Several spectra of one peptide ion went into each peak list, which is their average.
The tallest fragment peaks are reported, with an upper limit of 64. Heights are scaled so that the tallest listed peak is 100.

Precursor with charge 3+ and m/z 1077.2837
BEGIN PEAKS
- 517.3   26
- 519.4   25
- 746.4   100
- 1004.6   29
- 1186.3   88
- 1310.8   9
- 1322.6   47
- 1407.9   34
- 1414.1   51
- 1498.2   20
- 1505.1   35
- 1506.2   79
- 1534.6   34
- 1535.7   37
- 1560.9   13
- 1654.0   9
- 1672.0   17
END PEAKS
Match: (+304.21)-TLGGILLPSTAQSK(+304.21)PQGGEVVAVGEGR (low, 60%) or something else (low, 40%)
Assignments:
BEGIN PEAKS
- 517.3   26 (y(5))
- 519.4   25 (b(2))
- 746.4   100 (b(5))
- 1004.6   29 (unknown)
- 1186.3   88 (y(21)(2+))
- 1310.8   9 (b(11)-H2O)
- 1322.6   47 (unknown)
- 1407.9   34 (unknown)
- 1414.1   51 (unknown)
- 1498.2   20 (unknown)
- 1505.1   35 (unknown)
- 1506.2   79 (unknown)
- 1534.6   34 (unknown)
- 1535.7   37 (unknown)
- 1560.9   13 (unknown)
- 1654.0   9 (unknown)
- 1672.0   17 (unknown)
END PEAKS

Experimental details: The origin of the sample is Arabidopsis thaliana. The fragmentation method was CID. Low-resolution MS/MS; allow 0.5 m/z on fragment masses.